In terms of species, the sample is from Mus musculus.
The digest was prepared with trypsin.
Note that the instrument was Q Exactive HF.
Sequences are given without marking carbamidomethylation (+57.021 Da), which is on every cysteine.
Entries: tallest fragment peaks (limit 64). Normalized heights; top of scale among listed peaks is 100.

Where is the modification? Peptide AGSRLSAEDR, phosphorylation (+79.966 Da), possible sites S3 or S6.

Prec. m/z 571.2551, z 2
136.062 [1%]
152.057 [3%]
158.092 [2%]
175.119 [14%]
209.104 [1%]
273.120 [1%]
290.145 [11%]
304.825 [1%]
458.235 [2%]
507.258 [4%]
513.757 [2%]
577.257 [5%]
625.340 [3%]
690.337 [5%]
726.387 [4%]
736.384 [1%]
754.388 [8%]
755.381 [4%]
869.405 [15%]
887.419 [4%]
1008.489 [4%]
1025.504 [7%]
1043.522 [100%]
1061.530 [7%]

The peptide is AGS[+79.9663]RLSAEDR, with the modification on S3. The site that agrees with y5 at 577.257 and y6 at 690.337 is S3 and not S6.

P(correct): 99%
Explained peaks:
m/z 158.09: y1-NH3
m/z 175.12: y1
m/z 273.12: y2-NH3
m/z 290.15: y2
m/z 458.24: y8-H3PO4^2
m/z 577.26: y5
m/z 625.34: b7-H3PO4
m/z 690.34: y6
m/z 754.39: b8-H3PO4
m/z 869.41: b9-H3PO4